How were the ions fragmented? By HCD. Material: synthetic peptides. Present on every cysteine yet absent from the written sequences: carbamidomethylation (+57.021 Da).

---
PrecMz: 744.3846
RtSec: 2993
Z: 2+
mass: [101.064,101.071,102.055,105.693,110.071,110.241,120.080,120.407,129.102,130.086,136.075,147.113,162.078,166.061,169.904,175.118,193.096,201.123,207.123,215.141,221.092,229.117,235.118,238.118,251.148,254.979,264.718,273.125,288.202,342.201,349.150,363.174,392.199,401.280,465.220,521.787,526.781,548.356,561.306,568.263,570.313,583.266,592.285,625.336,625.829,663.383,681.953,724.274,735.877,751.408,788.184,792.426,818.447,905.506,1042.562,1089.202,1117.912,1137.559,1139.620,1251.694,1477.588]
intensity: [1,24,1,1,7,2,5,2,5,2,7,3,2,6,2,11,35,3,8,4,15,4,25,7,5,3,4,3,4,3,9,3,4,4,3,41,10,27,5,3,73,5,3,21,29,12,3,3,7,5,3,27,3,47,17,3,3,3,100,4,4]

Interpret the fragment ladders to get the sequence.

From precursor m/z 744.3846 and charge 2+, the neutral mass comes to 1486.755 Da.

From a start of water plus a proton (19.018), the y ions read from the C-terminal end:
y1 175.118: +156.100 = R
y2 288.202: +113.084 = L/I
y3 401.280: +113.078 = L/I
y4 548.356: +147.076 = F
y5 663.383: +115.027 = D
y6 792.426: +129.043 = E
y7 905.506: +113.080 = L/I
y8 1042.562: +137.056 = H
y9 1139.620: +97.058 = P
The whole peptide (MH+) lies 348.14 above the last y ion, matching an unread stretch

b ladder, starting at 1.007 for a proton, read from the N-terminus:
b2 221.092: +220.085 = a gap consistent with G + Y
b3 349.150: +128.058 = Q
b5 583.266: +234.116 = a gap consistent with A + Y, or F + S, or H + P

Result: <220.085>QPHLEDFLLR, incomplete where a mass is shown. Each L may be isoleucine.

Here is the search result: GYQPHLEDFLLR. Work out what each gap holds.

GY weighs 220.085, for the gap of 220.085.
Its calculated mass is 1486.757 Da, and the precursor gives 1486.755.

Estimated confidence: very strong, 99%
Fragment assignments: y9 (1139.620), y9(2+) (570.313), y7 (905.506), y8(2+) (521.787), a2 (193.096), y10-NH3(2+) (625.829), y4 (548.356), y6 (792.426), PH internal (235.118), Imm-Q (101.071), y10-H2O(2+) (625.336), y8 (1042.562), b2 (221.092), y5 (663.383), y1 (175.118), b3 (349.150), PH-CO internal (207.123), prec-NH3(2+) (735.877), Imm-H (110.071), Imm-Y (136.075), y9-H2O(2+) (561.306), HL internal (251.148), Imm-F (120.080), b5 (583.266), y2 (288.202), y3 (401.280), QPH internal (363.174), Imm-E (102.055)